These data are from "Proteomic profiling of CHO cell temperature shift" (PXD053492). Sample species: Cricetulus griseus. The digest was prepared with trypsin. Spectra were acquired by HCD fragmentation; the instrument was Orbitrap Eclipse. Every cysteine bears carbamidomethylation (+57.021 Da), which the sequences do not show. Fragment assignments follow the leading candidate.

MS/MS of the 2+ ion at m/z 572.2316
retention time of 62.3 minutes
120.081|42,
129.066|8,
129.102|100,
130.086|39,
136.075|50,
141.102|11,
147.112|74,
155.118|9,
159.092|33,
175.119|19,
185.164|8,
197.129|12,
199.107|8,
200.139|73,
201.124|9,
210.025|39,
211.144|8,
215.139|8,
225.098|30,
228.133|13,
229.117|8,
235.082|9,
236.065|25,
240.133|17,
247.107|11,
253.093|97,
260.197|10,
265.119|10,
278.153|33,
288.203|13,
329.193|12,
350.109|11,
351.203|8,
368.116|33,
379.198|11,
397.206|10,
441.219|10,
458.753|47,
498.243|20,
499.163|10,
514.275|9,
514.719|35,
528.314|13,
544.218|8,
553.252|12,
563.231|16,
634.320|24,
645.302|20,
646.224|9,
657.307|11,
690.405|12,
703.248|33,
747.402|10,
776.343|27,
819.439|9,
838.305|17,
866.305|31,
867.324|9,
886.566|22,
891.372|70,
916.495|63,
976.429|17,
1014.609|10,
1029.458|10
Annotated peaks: 147.112 y1+ | 278.153 y2+ | 441.219 y3+ | 498.243 y4+ | 645.302 y5+ | 776.343 y6+ | 891.372 y7+ | 514.719 y8++ | 253.093 b2+ | 368.116 b3+ | 499.163 b4+ | 646.224 b5+ | 703.248 b6+ | 866.305 b7+ | 129.102 y1-H2O+ | 130.086 y1-NH3+ | 235.082 b2-H2O+ | 350.109 b3-H2O+ | 225.098 a2+ | 563.231 prec-H2O++ | 120.081 immonium F | 136.075 immonium Y
Leading candidate: DHDMFGYMK - 99%
Calculated mass: 1142.4525 Da; Precursor mass error: -3.4 ppm; Backbone bonds with an ion: 8 of 8; Protein: NADH dehydrogenase [ubiquinone] 1 subunit C2 (Ndufc2, G3I5D2); Species: Cricetulus griseus; Stretches of unproven order: none